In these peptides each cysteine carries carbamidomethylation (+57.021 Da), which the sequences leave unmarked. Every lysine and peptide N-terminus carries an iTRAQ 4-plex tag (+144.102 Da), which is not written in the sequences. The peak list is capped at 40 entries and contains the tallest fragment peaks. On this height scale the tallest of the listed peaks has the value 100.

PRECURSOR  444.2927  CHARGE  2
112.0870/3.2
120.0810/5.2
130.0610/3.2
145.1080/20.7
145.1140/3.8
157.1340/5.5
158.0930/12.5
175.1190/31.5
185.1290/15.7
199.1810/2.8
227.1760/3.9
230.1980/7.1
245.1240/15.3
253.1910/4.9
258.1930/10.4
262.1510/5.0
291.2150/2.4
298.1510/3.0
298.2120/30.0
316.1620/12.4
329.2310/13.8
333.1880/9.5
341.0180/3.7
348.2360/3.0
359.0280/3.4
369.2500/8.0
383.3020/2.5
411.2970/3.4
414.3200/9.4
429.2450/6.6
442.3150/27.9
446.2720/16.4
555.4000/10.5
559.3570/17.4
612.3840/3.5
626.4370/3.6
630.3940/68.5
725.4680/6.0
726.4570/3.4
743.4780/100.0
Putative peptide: LALLASR (99%)
Mods: only the fixed ones
Chemical formula: C37[13C]3H74N11[15N]O10
Calculated monoisotopic mass: 886.5722 Da
Share of listed intensity explained: 72%
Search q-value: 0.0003
Protein: Sphingosine-1-phosphate phosphatase 1 (Sgpp1, Q9JI99)
Residues: 7-13
Assignments:
- 175.1190: y1
- 262.1510: y2
- 333.1880: y3
- 446.2720: y4
- 559.3570: y5
- 630.3940: y6
- 258.1930: b1
- 329.2310: b2
- 442.3150: b3
- 555.4000: b4
- 626.4370: b5
- 158.0930: y1-NH3
- 245.1240: y2-NH3
- 316.1620: y3-NH3
- 429.2450: y4-NH3
- 612.3840: y6-H2O
- 230.1980: a1
- 414.3200: a3
- 157.1340: internal AL-CO
- 185.1290: internal AL
- 199.1810: internal LL-CO
- 227.1760: internal LL
- 298.2120: internal ALL
- 369.2500: internal ALLA
- 112.0870: Imm-R-NH3
- 145.1080: intact tag

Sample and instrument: Origin (species): Mus musculus. The sample was digested using trypsin. The spectra were recorded on Q Exactive.